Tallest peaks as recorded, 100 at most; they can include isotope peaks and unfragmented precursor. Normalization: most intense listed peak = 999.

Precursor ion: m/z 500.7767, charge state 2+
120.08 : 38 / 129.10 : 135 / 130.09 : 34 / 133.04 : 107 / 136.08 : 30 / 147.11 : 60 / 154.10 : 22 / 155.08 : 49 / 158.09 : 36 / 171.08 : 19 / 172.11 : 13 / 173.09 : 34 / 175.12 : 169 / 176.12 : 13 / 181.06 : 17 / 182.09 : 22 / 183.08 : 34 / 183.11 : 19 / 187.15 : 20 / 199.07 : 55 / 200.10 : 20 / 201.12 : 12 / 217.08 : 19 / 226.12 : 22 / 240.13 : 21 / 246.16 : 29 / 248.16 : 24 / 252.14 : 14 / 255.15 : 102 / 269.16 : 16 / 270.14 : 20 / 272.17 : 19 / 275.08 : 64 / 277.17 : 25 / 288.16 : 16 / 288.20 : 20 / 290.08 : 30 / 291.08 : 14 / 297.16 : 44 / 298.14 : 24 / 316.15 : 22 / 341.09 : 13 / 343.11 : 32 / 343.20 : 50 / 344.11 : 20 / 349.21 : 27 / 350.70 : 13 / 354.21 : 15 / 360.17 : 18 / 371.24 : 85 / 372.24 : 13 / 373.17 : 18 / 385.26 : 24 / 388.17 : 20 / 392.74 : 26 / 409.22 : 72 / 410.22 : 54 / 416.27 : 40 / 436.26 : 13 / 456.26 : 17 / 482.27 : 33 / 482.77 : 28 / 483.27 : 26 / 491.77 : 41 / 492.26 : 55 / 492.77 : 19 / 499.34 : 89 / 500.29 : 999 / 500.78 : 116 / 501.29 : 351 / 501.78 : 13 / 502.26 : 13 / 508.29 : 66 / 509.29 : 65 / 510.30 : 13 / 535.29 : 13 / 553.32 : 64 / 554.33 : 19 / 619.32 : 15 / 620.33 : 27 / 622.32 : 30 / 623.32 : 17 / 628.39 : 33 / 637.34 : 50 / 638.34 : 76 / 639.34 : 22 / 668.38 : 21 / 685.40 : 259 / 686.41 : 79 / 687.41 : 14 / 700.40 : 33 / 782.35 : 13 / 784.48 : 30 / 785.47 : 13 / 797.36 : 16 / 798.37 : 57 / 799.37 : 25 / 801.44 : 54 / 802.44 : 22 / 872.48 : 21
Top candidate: (+27.99)-TSVGEKPVR (confidence 0.75) or T(+27.99)SVGEKPVR (confidence 0.10)
Same sequence; the site is what is uncertain.
Neutral mass: 999.539 Da
Assigned peaks for the first candidate: 175.12 y1 +R | 371.24 y3 +PV | 628.39 y5 +EK | 685.40 y6 +G | 343.20 y6^2+ | 784.48 y7 +V | 392.74 y7^2+ | 436.26 y8^2+ +S | 217.08 b2 +(+27.99)-TS | 316.15 b3 +V | 373.17 b4 +G | 158.09 y1-17 | 354.21 y3-17 | 668.38 y6-17 | 199.07 b2-18 | 298.14 b3-18 | 288.16 a3 | 491.77 p-18^2+ | 492.26 p-17^2+ | 500.78 p^2+ | 176.12 y1 M+1 | 372.24 y3 M+1 | 492.77 p-17^2+ M+1 | 686.41 y6 M+1 | 687.41 y6 M+2

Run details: Species sampled: Arabidopsis thaliana. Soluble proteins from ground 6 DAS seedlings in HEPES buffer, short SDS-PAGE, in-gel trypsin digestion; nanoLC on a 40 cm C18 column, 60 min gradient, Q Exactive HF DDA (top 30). The sample: strain: Col-0; genotype: wild type; material: seedlings (cotyledons); treatment: lincomycin; time: 6 days after sowing; extract: soluble protein fraction. The sample was digested using trypsin.